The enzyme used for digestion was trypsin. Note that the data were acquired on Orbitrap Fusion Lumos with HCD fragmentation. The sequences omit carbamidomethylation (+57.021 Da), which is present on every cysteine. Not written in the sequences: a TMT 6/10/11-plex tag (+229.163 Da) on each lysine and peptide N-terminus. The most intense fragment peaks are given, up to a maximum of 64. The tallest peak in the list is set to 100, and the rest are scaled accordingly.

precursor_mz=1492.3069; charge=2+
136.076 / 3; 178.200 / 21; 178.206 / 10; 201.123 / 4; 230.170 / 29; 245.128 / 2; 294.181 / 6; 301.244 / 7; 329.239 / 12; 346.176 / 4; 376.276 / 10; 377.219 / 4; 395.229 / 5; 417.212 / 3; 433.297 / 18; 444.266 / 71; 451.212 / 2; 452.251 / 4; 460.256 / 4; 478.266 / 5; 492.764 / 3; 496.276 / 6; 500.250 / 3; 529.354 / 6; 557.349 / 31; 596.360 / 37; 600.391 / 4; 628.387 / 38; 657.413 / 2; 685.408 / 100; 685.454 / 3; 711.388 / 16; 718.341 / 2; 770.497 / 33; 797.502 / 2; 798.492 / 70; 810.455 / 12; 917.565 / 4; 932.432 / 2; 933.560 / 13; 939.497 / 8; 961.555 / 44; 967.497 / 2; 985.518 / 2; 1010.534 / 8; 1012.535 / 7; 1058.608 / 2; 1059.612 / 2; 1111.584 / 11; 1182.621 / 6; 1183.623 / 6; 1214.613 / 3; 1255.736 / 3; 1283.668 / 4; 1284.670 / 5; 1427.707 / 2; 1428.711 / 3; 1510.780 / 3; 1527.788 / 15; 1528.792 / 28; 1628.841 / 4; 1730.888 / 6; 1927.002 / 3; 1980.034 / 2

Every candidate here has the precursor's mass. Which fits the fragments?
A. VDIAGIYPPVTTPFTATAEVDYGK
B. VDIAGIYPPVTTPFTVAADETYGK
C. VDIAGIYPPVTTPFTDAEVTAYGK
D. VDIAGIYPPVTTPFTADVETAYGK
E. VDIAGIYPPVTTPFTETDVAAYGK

A: VDIAGIYPPVTTPFTATAEVDYGK. The number of matched b and y ions is 20 for A, 15 for B, 15 for C, 16 for D and 15 for E.

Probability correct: 99%
Annotated peaks:
  136.076 Imm-Y
  201.123 internal VT
  230.170 intact tag
  245.128 internal PF
  294.181 internal PPV
  301.244 a1
  329.239 b1
  346.176 internal TPF
  376.276 y1
  395.229 internal PPVT
  417.212 internal PFTA
  433.297 y2
  444.266 b2
  496.276 internal PPVTT
  529.354 a3
  557.349 b3
  596.360 y3
  600.391 a4
  628.387 b4
  657.413 a5
  685.408 b5
  711.388 y4
  770.497 a6
  798.492 b6
  810.455 y5
  933.560 a7
  939.497 y6
  961.555 b7
  1010.534 y7
  1058.608 b8
  1059.612 b8 isotope
  1111.584 y8
  1182.621 y9
  1183.623 y9 isotope
  1283.668 y10
  1284.670 y10 isotope
  1527.788 y12
  1628.841 y13